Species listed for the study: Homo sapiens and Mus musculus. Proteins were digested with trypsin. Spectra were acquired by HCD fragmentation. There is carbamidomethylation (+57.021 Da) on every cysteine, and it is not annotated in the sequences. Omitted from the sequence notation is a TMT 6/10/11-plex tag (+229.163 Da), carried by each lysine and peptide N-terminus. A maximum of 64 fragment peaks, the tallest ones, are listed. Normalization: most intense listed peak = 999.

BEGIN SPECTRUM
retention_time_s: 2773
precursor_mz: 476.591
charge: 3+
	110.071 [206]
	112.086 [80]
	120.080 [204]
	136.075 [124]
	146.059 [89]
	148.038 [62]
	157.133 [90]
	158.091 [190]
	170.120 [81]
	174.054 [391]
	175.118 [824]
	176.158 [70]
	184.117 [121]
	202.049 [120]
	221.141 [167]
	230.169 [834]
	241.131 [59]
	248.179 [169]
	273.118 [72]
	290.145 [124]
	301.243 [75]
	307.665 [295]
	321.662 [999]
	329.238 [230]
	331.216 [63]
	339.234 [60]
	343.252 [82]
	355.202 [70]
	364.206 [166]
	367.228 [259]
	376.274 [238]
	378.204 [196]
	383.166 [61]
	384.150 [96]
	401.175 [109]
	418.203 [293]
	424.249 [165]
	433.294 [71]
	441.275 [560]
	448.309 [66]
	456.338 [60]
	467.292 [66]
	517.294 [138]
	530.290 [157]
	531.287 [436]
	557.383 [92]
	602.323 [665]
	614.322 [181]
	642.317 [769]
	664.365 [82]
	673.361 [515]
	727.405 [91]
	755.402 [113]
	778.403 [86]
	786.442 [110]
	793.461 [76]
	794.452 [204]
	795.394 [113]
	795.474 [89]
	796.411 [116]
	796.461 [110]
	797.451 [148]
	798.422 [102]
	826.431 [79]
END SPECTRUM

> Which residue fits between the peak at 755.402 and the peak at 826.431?
A difference of 71.029 is observed; it matches alanine (A), residue mass 71.037.

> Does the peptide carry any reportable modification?
Yes, the peptide has dioxidation on W3.

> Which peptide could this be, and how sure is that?
HGW[+31.9898]LAALQDR (highly likely, 90%)

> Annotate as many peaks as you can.
175.12 y1, 290.15 y2, 418.20 y3, 531.29 y4, 602.32 y5, 673.36 y6, 786.44 y7, 367.23 b1, 184.12 b1²⁺, 424.25 b2, 642.32 b3, 321.66 b3²⁺, 755.40 b4, 378.20 b4²⁺, 826.43 b5, 158.09 y1-NH3, 273.12 y2-NH3, 401.18 y3-NH3, 339.23 a1, 614.32 a3, 727.41 a4, 110.07 imm(H), 112.09 imm(R-NH3), 230.17 tag ion